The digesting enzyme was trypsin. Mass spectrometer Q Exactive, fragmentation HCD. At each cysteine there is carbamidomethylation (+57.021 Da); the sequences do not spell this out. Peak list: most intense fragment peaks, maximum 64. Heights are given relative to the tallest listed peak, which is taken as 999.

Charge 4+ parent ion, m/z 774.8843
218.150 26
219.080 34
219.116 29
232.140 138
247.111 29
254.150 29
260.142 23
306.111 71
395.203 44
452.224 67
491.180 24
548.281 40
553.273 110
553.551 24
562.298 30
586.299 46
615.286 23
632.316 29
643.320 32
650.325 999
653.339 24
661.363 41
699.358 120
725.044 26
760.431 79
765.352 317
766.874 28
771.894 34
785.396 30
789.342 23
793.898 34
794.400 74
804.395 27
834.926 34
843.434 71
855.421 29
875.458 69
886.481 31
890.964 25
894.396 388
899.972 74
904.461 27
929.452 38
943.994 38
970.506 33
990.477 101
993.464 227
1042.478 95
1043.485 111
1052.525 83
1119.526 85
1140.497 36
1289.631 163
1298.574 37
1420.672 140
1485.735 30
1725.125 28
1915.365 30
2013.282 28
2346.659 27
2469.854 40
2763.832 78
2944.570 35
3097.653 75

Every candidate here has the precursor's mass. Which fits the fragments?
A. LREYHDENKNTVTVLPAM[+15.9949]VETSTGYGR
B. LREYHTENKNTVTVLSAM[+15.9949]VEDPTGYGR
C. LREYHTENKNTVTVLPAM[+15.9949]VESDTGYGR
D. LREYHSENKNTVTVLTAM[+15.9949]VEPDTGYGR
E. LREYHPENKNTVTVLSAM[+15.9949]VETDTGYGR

Option B: LREYHTENKNTVTVLSAM[+15.9949]VEDPTGYGR. How many b and y ions does each candidate match? 6 for A, 21 for B, 15 for C, 11 for D and 6 for E.

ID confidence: firm
Ions assigned: 219.080 -> internal AM[+15.9949]; 219.116 -> internal M[+15.9949]V-CO; 232.140 -> y2; 247.111 -> internal M[+15.9949]V; 306.111 -> internal SAM[+15.9949]; 395.203 -> y3; 452.224 -> y4; 491.180 -> internal M[+15.9949]VED; 553.273 -> y5; 562.298 -> b4; 586.299 -> b9^2; 632.316 -> y6-H2O; 643.320 -> b10^2; 650.325 -> y6; 699.358 -> b5; 765.352 -> y7; 793.898 -> b13^2; 834.926 -> b14-NH3^2; 843.434 -> b14^2; 890.964 -> b15-H2O^2; 894.396 -> y8; 899.972 -> b15^2; 929.452 -> b7; 993.464 -> y9; 1043.485 -> b8; 1052.525 -> b18^2; 1140.497 -> y10; 1298.574 -> y12; 1485.735 -> b12